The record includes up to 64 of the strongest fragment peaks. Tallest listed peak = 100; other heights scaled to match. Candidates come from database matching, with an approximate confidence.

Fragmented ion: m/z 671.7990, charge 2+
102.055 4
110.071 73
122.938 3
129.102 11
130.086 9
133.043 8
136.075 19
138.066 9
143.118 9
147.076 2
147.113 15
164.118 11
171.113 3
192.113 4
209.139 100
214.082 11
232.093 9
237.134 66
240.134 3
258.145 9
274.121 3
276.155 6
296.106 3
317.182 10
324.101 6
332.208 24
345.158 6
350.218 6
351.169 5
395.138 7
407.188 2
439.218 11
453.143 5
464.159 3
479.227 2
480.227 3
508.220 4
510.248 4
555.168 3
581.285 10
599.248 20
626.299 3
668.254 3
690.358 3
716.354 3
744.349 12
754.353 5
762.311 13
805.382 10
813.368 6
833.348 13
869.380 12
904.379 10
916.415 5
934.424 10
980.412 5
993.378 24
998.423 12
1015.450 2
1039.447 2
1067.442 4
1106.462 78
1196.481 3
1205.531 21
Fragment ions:
mz,ion
102.055,E immonium
110.071,H immonium
129.102,y1-H2O
130.086,y1-NH3
133.043,C(cam) immonium
136.075,Y immonium
147.113,y1
209.139,a2
237.134,b2
258.145,y2-H2O
274.121,int. LC(+57.02)
276.155,y2
296.106,int. YC(+57.02)-CO
324.101,int. YC(+57.02)
332.208,b3-H2O
345.158,int. LC(+57.02)A
350.218,b3
395.138,int. C(+57.02)AY
439.218,y3
453.143,int. C(+57.02)YE
508.220,int. LC(+57.02)AY
510.248,b4
555.168,int. C(+57.02)AYC(+57.02)
581.285,b5
599.248,y4
716.354,a6
744.349,b6
762.311,y5
833.348,y6
904.379,b7
993.378,y7
1039.447,a8
1067.442,b8
1106.462,y8
1196.481,b9
1205.531,y9
Putative peptide: HVLC(+57.02)AYC(+57.02)YEK
P(correct): 99%
Modifications: carbamidomethylation on C4 and carbamidomethylation on C7 | Molecular formula: C59H87N15O17S2 | Theoretical neutral mass: 1341.5846 Da | Explained intensity: 79% | Bonds covered: 9 of 9 | Source protein: Large ribosomal subunit protein bL32m (MRPL32, Q9BYC8) | Organism: Homo sapiens

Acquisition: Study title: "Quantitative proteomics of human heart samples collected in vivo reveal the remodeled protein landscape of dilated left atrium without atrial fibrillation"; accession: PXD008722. This one is from Homo sapiens. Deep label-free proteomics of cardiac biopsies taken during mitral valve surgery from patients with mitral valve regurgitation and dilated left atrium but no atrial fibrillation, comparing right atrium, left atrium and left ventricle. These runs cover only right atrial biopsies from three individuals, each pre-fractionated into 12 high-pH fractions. The sample: material: right atrium biopsy; clinical group: mitral valve regurgitation; fraction: 12. enzyme=trypsin. Instrument: Q Exactive, HCD.